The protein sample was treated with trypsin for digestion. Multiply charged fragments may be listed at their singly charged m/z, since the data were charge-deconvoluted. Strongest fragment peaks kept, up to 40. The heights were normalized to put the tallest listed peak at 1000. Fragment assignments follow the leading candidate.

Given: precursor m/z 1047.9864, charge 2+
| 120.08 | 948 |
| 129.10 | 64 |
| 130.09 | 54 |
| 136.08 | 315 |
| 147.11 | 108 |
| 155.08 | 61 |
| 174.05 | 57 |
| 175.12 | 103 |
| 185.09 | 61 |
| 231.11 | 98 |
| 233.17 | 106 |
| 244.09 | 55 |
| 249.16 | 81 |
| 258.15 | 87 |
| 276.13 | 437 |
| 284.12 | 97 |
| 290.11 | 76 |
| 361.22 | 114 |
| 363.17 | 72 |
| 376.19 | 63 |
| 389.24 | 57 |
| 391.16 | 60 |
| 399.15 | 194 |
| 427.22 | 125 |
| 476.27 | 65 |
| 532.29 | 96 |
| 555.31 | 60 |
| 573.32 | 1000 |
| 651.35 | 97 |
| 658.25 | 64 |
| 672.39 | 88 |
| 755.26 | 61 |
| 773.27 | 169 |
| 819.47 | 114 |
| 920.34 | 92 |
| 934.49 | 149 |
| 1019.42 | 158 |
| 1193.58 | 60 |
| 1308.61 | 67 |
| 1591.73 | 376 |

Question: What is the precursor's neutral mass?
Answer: Neutral mass = 2 × (m/z − 1.00728) = 2093.958 Da.

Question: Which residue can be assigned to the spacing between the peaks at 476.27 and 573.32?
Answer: A residue mass of 97.05, that of proline (P), matches the observed gap of 97.05.

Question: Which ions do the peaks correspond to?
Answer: y1 at 147.11, y3 at 389.24, y4 at 476.27, y5 at 573.32, y6 at 672.39, y7 at 819.47, y8 at 934.49, y10 at 1193.58, y11 at 1308.61, y14 at 1591.73, b3 at 276.13, y1-H2O at 129.10, y1-NH3 at 130.09, y2-H2O at 258.15, y5-H2O at 555.31, internal-PG at 155.08, internal-PS at 185.09, internal-PGE at 284.12, internal-FID at 376.19, internal-DPGE at 399.15, internal-PSLE at 427.22, internal-PGEDC[+57.0215]V at 658.25, immonium F at 120.08

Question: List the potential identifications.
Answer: AGFIDPGEDC[+57.0215]VDFVPSLEK (very high)

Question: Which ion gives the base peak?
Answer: For m/z 573.32, the assignment is y5: the last 5 residues (PSLEK), charge 1+.

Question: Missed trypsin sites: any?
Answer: None.

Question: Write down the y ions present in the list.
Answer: y1, y3, y4, y5, y6, y7, y8, y10, y11 and y14.

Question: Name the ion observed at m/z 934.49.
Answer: m/z 934.49 is labelled y8, which refers to the last 8 residues (DFVPSLEK), charge 1+.